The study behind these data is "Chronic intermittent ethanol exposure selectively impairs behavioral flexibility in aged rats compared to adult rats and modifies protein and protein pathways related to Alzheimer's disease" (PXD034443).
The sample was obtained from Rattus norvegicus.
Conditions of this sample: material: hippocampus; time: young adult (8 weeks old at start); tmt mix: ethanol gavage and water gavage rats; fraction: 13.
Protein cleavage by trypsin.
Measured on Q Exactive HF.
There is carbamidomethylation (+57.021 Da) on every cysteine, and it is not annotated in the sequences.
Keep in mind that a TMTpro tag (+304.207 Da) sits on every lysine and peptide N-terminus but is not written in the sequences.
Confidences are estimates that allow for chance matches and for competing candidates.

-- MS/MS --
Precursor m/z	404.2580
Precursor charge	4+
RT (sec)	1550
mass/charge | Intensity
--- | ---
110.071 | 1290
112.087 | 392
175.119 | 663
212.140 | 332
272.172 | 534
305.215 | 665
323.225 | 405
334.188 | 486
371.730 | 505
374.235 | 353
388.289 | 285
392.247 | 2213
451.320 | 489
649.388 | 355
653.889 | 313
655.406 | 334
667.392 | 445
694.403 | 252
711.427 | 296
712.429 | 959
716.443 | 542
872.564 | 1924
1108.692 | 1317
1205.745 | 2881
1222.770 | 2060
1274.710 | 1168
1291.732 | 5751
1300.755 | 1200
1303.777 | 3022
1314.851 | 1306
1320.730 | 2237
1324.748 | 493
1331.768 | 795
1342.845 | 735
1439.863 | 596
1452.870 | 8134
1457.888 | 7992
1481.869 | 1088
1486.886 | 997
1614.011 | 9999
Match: SPPRPAKPR, high
Elemental formula: C60[13C]14H126N18[15N]4O17
Monoisotopic mass: 1613.0022 Da
Bonds covered: 4 of 8
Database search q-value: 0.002
Source protein: Myelin-associated oligodendrocyte basic protein (Mobp, Q63327)
Fragment assignments: [(1614.011, "parent"), (1205.745, "y8-17"), (392.247, "b1"), (1222.770, "y8"), (872.564, "y5"), (1108.692, "y7-17"), (1314.851, "a7"), (1342.845, "b7"), (305.215, "intact tag"), (175.119, "y1"), (272.172, "y2"), (371.730, "b4^2"), (112.087, "Imm-R-17")]